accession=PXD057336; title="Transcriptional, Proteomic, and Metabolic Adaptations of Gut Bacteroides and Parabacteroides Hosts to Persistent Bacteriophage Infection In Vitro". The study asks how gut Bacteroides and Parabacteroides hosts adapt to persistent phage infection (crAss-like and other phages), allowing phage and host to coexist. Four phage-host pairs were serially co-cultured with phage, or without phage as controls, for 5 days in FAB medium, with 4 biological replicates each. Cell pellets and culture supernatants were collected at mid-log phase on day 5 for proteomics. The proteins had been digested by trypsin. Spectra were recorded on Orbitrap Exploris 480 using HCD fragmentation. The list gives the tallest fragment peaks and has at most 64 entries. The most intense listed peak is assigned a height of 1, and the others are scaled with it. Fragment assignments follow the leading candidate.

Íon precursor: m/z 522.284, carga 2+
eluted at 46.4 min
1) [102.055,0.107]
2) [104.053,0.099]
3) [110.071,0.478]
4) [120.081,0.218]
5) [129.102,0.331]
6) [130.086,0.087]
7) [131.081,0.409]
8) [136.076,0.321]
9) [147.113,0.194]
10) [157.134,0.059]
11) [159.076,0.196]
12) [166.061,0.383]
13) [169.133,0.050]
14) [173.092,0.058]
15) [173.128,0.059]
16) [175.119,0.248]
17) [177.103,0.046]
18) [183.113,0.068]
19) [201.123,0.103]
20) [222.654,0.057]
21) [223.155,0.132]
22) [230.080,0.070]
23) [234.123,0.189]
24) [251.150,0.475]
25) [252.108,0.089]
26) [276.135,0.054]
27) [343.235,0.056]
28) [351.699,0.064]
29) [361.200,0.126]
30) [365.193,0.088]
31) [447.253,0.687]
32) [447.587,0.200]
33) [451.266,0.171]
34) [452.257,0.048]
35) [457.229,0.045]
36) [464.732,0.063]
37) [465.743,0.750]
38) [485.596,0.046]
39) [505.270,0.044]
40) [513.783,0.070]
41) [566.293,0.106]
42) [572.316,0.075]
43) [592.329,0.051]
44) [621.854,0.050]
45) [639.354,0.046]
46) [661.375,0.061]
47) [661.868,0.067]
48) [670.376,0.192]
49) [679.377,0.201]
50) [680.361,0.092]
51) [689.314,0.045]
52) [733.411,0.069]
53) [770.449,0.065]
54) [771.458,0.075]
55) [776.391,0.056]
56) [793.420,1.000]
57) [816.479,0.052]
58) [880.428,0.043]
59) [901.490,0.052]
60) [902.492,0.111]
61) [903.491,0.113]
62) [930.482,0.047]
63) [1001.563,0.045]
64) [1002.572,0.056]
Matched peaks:
- y1 +R, 175.119
- y3 +YL, 451.266
- y4 +D, 566.293
- y5 +I, 679.377
- y6 +N, 793.420
- y7 +H, 930.482
- y7^2, 465.743
- b2 +IH, 251.150
- b3 +N, 365.193
- y6-NH3, 776.391
- y7-NH3^2, 457.229
- a2, 223.155
- internal HN, 252.108
- immonium H, 110.071
- immonium Y, 136.076
Assignment: IHNIDYLR
Estimated confidence: medium, 75%
Other possibilities: IHNLDYLR (very low, 25%)
Observed mass: 1042.553 Da